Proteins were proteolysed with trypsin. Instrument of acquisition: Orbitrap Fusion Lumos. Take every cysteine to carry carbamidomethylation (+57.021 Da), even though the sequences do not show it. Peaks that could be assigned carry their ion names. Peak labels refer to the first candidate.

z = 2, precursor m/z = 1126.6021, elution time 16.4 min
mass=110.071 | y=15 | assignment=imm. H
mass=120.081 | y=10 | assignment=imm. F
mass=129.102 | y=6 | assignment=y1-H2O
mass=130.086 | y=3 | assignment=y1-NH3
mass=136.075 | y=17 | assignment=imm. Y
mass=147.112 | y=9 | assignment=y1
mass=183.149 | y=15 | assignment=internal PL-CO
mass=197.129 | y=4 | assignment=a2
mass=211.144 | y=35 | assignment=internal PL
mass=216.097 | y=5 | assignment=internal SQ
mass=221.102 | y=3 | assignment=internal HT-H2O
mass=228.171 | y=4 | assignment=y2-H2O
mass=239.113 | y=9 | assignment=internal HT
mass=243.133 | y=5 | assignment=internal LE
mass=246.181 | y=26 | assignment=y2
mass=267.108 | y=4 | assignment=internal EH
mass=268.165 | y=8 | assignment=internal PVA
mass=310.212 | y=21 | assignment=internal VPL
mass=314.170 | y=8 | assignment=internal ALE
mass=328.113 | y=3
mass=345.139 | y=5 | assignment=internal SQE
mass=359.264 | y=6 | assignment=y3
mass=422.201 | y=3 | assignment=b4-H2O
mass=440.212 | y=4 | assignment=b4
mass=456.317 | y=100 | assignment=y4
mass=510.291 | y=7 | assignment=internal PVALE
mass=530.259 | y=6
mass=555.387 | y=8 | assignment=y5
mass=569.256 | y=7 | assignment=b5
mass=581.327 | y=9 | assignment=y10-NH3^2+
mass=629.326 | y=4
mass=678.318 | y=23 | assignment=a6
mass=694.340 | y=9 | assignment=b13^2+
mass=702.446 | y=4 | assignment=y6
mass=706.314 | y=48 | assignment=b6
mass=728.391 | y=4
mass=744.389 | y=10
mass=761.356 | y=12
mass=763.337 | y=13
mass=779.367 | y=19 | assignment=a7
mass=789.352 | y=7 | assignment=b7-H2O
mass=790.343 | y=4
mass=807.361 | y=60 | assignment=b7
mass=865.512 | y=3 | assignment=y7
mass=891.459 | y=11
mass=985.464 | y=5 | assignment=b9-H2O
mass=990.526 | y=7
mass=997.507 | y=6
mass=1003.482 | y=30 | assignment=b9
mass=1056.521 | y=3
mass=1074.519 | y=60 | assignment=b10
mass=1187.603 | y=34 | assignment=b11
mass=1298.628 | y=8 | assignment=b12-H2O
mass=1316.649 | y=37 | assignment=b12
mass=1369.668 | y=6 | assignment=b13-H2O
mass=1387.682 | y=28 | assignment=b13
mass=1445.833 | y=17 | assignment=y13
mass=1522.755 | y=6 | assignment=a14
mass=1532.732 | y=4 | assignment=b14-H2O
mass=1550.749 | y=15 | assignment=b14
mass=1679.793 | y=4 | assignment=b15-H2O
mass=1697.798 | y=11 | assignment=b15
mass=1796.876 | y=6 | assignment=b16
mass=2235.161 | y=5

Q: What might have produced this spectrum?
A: [-17.0265]-QISQEHTPVALEAYFVPLVK
Probability correct: 99%

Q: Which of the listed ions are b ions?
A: b4, b5, b6, b7, b9, b10, b11, b12, b13, b14, b15 and b16.

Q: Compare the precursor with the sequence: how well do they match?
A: Theoretical m/z = 1126.6017, thus error = +0.3 ppm.

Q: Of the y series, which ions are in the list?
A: y1, y2, y3, y4, y5, y6, y7 and y13.